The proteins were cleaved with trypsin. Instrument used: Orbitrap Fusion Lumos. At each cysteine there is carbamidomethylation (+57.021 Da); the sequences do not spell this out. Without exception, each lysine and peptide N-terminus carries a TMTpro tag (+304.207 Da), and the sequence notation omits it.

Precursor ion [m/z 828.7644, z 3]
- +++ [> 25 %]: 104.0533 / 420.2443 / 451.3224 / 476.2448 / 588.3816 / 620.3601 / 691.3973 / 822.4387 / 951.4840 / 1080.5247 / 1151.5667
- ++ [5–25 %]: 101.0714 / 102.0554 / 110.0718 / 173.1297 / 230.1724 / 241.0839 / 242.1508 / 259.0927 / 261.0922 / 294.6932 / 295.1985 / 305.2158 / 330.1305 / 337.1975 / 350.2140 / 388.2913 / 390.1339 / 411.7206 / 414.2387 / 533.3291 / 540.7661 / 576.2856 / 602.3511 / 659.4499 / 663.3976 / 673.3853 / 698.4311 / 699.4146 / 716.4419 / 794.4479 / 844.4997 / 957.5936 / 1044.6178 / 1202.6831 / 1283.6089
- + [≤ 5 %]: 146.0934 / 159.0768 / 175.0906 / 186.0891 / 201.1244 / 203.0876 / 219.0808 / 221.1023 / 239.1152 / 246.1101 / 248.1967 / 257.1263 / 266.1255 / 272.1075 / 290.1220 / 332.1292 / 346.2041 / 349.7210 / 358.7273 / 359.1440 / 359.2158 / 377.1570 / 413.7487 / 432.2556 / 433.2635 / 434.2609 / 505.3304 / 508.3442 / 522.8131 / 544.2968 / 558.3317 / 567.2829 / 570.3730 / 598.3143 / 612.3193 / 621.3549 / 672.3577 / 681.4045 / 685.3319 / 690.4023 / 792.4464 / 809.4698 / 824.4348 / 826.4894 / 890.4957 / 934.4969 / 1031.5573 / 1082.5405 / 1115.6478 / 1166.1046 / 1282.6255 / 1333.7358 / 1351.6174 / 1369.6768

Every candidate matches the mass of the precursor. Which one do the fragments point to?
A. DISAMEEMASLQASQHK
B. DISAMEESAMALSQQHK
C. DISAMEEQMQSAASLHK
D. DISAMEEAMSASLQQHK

(D)

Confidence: secure, 99%
Peak annotations: 451.3224 y1, 588.3816 y2, 294.6932 y2^2, 716.4419 y3, 358.7273 y3^2, 844.4997 y4, 957.5936 y5, 1044.6178 y6, 522.8131 y6^2, 1115.6478 y7, 558.3317 y7^2, 1202.6831 y8, 1333.7358 y9, 420.2443 b1, 533.3291 b2, 620.3601 b3, 691.3973 b4, 822.4387 b5, 951.4840 b6, 1080.5247 b7, 1151.5667 b8, 570.3730 y2-18, 698.4311 y3-18, 699.4146 y3-17, 350.2140 y3-17^2, 826.4894 y4-18, 414.2387 y4-17^2, 602.3511 b3-18, 673.3853 b4-18, 1351.6174 b10-18, 505.3304 a2, 794.4479 a5, 159.0768 internal SA, 173.1297 internal IS-28, 175.0906 internal AM-28, 201.1244 internal IS, 203.0876 internal AM, 219.0808 internal MS, 241.0839 internal EE-18, 242.1508 internal LQ, 246.1101 internal SAS, 257.1263 internal QQ, 259.0927 internal EE, 261.0922 internal ME, 266.1255 internal QH, 330.1305 internal EEA, 332.1292 internal AME, 390.1339 internal MEE, 101.0714 Q immonium, 102.0554 E immonium, 104.0533 M immonium, 110.0718 H immonium, 305.2158 whole tag